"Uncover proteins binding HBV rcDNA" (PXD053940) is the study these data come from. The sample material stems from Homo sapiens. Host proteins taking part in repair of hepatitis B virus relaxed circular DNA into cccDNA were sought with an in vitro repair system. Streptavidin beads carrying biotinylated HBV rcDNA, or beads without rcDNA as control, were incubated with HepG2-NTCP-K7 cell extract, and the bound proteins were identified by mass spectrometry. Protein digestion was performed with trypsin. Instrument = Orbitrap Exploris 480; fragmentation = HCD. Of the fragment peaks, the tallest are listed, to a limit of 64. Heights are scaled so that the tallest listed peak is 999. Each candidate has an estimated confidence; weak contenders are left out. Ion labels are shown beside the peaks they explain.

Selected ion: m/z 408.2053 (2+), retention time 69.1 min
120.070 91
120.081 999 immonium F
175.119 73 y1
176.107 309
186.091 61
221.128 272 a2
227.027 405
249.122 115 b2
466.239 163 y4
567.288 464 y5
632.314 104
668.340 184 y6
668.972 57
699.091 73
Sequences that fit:
1. FTTGFSR [0.99]
Modifications: none | Error: -1.6 ppm | Explained intensity: 67% | Neutral mass: 814.396 Da | Peptide ends: one end was not made by the enzyme | Residues whose order the peaks leave open: G4-S6